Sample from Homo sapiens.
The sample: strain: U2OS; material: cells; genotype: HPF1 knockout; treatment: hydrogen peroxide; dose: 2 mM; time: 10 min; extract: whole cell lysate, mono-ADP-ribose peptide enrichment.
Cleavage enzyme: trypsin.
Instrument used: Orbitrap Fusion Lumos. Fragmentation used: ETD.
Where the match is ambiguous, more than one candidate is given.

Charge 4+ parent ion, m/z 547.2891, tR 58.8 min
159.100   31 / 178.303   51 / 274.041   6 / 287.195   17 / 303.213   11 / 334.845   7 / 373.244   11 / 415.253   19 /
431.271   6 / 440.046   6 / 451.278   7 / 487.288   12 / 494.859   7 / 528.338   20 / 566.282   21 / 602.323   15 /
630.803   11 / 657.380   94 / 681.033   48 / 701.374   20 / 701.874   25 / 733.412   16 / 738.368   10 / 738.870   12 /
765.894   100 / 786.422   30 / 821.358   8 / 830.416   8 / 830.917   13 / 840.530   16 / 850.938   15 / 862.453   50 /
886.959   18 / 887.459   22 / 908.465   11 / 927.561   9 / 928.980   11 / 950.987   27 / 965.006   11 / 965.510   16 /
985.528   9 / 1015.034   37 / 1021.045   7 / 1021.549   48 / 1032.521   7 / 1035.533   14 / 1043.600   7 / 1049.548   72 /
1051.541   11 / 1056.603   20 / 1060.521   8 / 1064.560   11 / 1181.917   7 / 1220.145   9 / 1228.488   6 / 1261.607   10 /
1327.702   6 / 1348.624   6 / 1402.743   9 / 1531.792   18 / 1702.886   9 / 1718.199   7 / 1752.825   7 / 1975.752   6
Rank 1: (ac)-SLLNKPKSEM(ox)TPEELQKR
ID confidence: 90%
Mass error: -6.4 ppm; Explained intensity: 60%; Bonds covered: 14 of 17; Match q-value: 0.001; Protein: Small nuclear ribonucleoprotein Sm D2 (SNRPD2, P62316); Position in protein: 2-19
Peak annotations: 159.100 (z1); 287.195 (z2); 303.213 (y2); 373.244 (c3); 415.253 (z3); 431.271 (y3); 487.288 (c4); 528.338 (z4); 566.282 (z9 2+); 602.323 (c10 2+); 630.803 (z10 2+); 657.380 (z5); 681.033 (z17 3+); 701.374 (c12 2+); 701.874 (c12 2+ iso1); 738.368 (z12 2+); 738.870 (z12 2+ iso1); 765.894 (c13 2+); 786.422 (z6); 830.416 (c14 2+); 830.917 (c14 2+ iso1); 840.530 (c7); 850.938 (z14 2+); 886.959 (c15 2+); 887.459 (c15 2+ iso1); 927.561 (c8); 950.987 (c16 2+); 985.528 (z8+H); 1015.034 (c17 2+); 1021.045 (z17 2+); 1056.603 (c9); 1261.607 (z10+H)